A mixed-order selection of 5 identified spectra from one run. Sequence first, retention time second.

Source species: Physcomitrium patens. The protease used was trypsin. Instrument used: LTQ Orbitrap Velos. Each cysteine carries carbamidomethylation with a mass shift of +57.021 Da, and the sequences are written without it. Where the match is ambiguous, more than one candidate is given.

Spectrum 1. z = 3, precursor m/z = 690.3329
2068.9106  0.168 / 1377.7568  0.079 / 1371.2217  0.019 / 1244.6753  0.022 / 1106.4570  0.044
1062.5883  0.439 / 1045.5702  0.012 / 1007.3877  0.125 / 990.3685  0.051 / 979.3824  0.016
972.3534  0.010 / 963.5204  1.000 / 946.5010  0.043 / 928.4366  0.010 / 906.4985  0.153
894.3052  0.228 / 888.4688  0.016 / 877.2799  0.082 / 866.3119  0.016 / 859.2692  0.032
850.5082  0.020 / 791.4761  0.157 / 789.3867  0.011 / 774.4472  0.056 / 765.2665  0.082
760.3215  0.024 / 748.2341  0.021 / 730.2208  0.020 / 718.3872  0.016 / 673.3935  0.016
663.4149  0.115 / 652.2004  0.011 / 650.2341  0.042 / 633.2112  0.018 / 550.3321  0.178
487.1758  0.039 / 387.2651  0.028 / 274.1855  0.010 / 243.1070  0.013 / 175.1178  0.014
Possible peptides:
1. NQDEYDEIVGDQIYIVR [99%]
Peak assignments: 963.5204 = y_8; 1062.5883 = y_9; 894.3052 = b_7; 550.3321 = y_4; 791.4761 = y_6; 906.4985 = y_7; 1007.3877 = b_8; 663.4149 = y_5; 877.2799 = b_7-NH3; 765.2665 = b_6; 774.4472 = y_6-NH3; 990.3685 = b_8-NH3; 1106.4570 = b_9; 946.5010 = y_8-NH3; 650.2341 = b_5; 487.1758 = b_4; 387.2651 = y_3; 748.2341 = b_6-NH3; 633.2112 = b_5-NH3; 866.3119 = a_7; 175.1178 = y_1; 243.1070 = b_2; 1045.5702 = y_9-NH3; 274.1855 = y_2
Eluted at 249.2 min

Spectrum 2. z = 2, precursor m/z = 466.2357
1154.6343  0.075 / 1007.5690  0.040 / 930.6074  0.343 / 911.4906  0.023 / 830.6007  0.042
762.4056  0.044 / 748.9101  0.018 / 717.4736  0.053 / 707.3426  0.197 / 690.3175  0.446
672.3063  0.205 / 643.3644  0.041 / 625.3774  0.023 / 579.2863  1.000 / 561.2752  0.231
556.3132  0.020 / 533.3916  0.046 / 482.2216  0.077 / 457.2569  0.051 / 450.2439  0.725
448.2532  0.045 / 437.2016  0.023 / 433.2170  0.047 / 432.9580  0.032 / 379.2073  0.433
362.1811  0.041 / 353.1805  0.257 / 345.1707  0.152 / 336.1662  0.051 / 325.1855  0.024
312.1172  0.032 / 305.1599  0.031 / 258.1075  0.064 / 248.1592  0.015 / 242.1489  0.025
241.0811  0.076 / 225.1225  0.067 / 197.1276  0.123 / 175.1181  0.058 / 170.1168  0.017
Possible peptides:
1. (-17.03)-QLQEAGFR [99%]
Peak assignments: 579.2863 = y_5; 450.2439 = y_4; 690.3175 = y_6-NH3; 379.2073 = y_3; 353.1805 = b_3; 561.2752 = y_5-H2O; 707.3426 = y_6; 345.1707 = y_6-H2O^2+; 197.1276 = a_2; 482.2216 = b_4; 225.1225 = b_2; 258.1075 = int. QE; 175.1181 = y_1; 433.2170 = y_4-NH3; 362.1811 = y_3-NH3; 305.1599 = y_2-NH3; 242.1489 = int. LQ; 325.1855 = a_3
Eluted at 178.0 min

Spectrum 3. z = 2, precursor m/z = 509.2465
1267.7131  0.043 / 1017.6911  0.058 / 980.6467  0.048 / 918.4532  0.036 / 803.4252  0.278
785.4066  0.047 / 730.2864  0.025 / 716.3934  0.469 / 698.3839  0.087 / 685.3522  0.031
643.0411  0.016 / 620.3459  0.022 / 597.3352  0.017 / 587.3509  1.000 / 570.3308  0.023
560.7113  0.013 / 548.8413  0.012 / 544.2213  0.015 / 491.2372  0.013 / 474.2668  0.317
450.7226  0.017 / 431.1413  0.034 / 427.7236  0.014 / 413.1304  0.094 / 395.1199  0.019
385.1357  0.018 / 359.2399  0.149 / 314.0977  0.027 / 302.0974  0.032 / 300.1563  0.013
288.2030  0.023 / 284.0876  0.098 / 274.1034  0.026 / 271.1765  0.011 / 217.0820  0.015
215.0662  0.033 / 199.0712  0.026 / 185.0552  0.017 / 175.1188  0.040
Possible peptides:
1. (+42.01)-GDSELDAIR [99%]
Peak assignments: 587.3509 = y_5; 716.3934 = y_6; 474.2668 = y_4; 803.4252 = y_7; 359.2399 = y_3; 284.0876 = b_3-H2O; 413.1304 = b_4-H2O; 698.3839 = y_6-H2O; 175.1188 = y_1; 918.4532 = y_8; 431.1413 = b_4; 215.0662 = b_2; 302.0974 = b_3; 199.0712 = int. SE-H2O; 274.1034 = a_3; 730.2864 = b_7; 288.2030 = y_2; 450.7226 = y_8-H2O^2+; 544.2213 = b_5; 217.0820 = int. SE; 300.1563 = int. LDA; 271.1765 = y_2-NH3
Eluted at 174.6 min

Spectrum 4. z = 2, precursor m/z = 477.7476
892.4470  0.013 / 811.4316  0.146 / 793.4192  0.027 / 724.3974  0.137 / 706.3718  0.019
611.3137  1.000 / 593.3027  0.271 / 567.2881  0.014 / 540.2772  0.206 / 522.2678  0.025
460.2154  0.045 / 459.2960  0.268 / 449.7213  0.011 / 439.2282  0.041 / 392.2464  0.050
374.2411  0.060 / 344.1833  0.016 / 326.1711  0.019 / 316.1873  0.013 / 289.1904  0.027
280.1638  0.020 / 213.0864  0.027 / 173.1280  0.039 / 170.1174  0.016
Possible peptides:
1. (+42.01)-TSIATYTR [99%]
Peak assignments: 611.3137 = y_5; 593.3027 = y_5-H2O; 540.2772 = y_4; 811.4316 = y_7; 724.3974 = y_6; 439.2282 = y_3; 213.0864 = b_2-H2O; 793.4192 = y_7-H2O; 522.2678 = y_4-H2O; 326.1711 = b_3-H2O; 344.1833 = b_3; 316.1873 = a_3
Eluted at 160.9 min

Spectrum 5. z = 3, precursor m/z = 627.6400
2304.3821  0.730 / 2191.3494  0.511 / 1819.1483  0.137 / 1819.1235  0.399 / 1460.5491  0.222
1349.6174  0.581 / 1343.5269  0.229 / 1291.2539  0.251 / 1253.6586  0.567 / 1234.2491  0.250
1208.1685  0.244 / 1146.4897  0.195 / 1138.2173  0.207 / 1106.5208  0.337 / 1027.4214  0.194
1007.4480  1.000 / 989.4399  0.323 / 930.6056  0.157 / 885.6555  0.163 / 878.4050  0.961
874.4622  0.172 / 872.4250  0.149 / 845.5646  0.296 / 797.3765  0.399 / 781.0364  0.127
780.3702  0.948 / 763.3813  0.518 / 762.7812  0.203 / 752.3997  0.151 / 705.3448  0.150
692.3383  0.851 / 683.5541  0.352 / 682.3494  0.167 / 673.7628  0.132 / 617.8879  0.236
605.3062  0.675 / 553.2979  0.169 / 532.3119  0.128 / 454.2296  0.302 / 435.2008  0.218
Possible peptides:
1. (-17.03)-QPIPIDQVEDASGIMER [99%]
Peak assignments: 1007.4480 = y_9; 878.4050 = y_8; 780.3702 = y_14^2+; 692.3383 = y_6; 605.3062 = y_5; 1349.6174 = y_12; 763.3813 = y_7; 1106.5208 = y_10; 989.4399 = y_9-H2O; 454.2296 = int. PIDQ; 435.2008 = y_3; 874.4622 = b_8; 553.2979 = int. PIDQV; 532.3119 = b_5
Eluted at 299.9 min